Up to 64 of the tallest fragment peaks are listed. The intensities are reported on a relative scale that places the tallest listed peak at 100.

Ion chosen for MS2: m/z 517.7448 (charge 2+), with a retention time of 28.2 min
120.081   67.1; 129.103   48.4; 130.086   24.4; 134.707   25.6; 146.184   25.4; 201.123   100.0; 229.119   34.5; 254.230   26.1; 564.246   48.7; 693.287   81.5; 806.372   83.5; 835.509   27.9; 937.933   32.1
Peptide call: DLLEEMER (0.90)
Mods: none
Formula: C42H71N11O17S
Calculated monoisotopic mass: 1033.4750 Da
Intensity explained: 56%
From protein: Glycerol kinase (glpK, A0A4P9CCW8)
Observed mass: 1033.475 Da
Order not shown by the fragments: D1-L2, E5-R8
Assignments: 201.123: a2, 229.119: b2, 564.246: y4, 693.287: y5, 806.372: y6

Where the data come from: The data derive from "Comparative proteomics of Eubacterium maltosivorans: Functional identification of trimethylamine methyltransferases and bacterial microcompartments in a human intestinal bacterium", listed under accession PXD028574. Source species: Eubacterium maltosivorans. Conditions of this sample: material: cells; medium: basal medium with 2.5 g/L peptone and 2.5 g/L yeast extract; time: late exponential phase. Enzymatic digestion was performed using trypsin. These are HCD spectra acquired on Orbitrap Exploris 480.